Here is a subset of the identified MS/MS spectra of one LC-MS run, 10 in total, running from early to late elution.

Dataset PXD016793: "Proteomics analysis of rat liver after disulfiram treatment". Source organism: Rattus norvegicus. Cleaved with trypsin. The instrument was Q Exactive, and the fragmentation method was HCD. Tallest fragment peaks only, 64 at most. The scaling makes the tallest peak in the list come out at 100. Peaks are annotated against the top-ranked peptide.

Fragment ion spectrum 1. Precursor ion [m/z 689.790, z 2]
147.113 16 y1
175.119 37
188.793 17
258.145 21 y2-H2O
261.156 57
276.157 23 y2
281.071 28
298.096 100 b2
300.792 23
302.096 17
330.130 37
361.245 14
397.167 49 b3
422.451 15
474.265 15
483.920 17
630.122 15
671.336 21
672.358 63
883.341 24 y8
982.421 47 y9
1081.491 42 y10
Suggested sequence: C[+57.0215]HVVGTC[+57.0215]SSDEK (probable, 90%)

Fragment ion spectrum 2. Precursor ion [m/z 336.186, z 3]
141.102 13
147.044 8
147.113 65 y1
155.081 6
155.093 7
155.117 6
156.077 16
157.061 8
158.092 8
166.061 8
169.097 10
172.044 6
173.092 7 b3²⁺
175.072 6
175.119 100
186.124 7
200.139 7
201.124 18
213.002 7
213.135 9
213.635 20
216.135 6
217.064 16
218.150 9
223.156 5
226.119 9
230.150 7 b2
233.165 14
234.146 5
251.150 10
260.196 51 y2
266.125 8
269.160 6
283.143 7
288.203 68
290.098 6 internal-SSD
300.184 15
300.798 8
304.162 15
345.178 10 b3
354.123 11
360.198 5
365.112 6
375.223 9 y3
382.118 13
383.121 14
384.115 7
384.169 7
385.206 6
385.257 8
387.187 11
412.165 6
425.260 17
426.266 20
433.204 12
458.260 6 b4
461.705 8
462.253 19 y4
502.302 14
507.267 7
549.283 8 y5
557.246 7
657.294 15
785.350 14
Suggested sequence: TKDLSSDIK (confident, 99%)

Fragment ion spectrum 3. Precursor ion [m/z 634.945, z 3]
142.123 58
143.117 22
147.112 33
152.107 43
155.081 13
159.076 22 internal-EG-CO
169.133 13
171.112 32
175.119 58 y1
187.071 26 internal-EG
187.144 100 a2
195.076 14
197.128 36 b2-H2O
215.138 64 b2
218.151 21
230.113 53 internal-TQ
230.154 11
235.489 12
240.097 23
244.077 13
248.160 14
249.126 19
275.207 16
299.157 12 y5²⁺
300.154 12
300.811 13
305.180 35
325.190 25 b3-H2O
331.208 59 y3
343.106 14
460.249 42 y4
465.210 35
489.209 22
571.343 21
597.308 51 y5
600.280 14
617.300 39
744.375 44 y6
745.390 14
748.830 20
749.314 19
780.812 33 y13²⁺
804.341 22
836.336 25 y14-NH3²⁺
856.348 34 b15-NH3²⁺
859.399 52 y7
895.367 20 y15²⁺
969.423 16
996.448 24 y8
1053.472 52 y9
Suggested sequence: LTQAC[+57.0215]M[+15.9949]EGHDFHEGVR (confident, 99%)

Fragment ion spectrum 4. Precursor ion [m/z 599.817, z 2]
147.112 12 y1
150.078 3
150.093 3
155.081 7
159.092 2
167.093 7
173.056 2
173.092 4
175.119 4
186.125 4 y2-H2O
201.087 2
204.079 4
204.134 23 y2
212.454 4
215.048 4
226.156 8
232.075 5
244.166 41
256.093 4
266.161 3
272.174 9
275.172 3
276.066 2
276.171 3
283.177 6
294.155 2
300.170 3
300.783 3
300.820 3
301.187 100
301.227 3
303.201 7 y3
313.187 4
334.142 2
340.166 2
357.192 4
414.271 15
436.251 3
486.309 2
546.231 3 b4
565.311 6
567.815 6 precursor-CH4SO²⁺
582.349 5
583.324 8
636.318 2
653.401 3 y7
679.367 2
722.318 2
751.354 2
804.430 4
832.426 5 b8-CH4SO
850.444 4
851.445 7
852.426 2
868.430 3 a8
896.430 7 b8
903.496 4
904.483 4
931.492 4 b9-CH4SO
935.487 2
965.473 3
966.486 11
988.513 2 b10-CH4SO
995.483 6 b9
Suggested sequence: [+42.0106]-AEM[+15.9949]RPGPVVGK (probable, 90%)

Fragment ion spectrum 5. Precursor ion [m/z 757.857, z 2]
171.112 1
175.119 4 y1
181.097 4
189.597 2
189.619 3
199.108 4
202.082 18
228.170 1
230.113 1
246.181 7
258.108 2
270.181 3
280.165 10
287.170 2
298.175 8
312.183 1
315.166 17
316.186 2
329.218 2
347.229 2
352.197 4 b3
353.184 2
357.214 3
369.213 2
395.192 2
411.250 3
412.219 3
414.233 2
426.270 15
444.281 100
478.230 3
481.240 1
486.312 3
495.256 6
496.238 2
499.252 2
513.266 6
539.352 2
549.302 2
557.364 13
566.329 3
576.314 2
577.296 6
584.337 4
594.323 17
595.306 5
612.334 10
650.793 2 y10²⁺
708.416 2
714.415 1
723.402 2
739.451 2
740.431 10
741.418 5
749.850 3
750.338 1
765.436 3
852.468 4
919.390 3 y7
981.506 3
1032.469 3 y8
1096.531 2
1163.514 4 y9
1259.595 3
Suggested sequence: TLHMLHDEEYAR (probable, 90%)
Probable second peptide in the scan: QEYDESGPSIVHR (2+, m/z 758.86): 258.108 b2; 708.416 y6; 765.436 y7; 852.468 y8; 981.506 y9; 1096.531 y10; 1259.595 y11

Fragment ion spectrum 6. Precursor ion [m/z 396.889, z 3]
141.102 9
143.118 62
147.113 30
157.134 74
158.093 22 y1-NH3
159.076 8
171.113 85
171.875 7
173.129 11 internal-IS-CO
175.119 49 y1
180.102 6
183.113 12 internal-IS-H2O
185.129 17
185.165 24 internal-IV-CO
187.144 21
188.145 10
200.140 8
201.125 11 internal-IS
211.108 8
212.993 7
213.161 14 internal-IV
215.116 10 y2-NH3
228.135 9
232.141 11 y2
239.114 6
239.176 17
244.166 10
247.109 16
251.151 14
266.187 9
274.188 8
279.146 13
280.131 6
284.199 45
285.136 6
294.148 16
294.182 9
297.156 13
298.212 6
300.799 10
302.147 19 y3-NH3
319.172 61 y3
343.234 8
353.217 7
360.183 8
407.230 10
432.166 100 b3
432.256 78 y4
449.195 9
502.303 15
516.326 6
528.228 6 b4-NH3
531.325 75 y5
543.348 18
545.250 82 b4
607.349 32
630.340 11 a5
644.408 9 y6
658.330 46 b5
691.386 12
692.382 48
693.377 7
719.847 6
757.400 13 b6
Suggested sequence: RC[+57.0215]DIIVISGR (confident, 99%)

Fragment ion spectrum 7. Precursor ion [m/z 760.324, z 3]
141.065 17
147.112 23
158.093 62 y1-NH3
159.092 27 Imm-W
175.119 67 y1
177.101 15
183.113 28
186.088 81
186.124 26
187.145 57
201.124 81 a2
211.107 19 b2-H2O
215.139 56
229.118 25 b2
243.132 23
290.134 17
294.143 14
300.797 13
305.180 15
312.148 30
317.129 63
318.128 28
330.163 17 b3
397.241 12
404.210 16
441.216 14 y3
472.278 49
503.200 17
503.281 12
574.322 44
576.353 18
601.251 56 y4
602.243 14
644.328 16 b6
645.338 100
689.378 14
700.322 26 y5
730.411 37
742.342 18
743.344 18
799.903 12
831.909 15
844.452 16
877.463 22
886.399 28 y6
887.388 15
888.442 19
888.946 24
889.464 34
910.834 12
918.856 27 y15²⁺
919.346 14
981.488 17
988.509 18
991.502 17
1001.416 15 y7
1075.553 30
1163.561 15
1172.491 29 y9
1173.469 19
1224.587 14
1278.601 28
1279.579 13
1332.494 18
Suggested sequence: EVTINSDSTC[+57.0215]GNDWVC[+57.0215]EHR (confident, 99%)

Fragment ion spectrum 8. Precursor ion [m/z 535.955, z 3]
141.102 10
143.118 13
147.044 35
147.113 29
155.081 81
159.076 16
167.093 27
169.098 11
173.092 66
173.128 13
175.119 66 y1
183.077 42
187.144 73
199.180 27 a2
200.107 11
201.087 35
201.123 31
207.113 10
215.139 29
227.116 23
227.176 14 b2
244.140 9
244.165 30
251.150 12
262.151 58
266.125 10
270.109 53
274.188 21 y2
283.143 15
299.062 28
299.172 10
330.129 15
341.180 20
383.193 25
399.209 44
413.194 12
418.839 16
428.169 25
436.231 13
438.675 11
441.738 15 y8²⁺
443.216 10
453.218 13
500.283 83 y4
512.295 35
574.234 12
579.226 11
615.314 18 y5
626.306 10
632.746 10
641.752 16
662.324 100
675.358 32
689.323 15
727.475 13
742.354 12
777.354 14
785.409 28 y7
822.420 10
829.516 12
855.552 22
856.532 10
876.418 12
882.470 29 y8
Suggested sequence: IIEEAPAPGIDPEVR (confident, 99%)

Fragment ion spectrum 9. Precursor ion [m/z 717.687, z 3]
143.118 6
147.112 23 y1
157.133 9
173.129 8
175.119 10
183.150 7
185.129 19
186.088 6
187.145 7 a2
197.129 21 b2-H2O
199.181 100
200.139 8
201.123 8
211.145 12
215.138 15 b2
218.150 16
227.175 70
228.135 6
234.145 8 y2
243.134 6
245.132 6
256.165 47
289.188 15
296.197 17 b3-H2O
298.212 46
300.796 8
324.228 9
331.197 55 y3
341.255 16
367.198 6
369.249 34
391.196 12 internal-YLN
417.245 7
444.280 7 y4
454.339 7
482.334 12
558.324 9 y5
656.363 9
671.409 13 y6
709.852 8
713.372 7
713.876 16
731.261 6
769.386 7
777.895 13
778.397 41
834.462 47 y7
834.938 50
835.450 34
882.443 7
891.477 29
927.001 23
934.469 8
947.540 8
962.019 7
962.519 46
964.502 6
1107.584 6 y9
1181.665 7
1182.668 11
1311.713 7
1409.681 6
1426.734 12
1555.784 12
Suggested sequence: LTVPDDM[+15.9949]AANC[+57.0215]IYLNIPSK (confident, 99%)
Probable second peptide in the scan: LLAALLEDEGGNGRPLLQAAK (3+, m/z 717.07): 218.150 y2; 227.175 b2; 289.188 y3; 298.212 b3; 369.249 b4; 417.245 y4; 482.334 b5; 1181.665 y12

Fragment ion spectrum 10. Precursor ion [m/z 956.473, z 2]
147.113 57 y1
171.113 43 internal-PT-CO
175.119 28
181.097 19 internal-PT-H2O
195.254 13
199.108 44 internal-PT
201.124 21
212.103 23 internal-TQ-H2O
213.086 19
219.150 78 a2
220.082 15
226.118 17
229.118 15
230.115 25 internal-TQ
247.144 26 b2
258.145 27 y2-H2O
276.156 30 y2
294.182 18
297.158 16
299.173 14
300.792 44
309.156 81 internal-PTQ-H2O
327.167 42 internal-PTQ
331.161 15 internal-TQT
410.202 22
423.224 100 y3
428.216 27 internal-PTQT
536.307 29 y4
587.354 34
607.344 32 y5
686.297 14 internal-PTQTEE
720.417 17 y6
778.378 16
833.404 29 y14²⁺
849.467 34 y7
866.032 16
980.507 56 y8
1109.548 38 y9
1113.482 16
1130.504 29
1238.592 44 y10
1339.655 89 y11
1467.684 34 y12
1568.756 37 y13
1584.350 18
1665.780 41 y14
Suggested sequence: FVPTQTEEMELAIFEK (confident, 99%)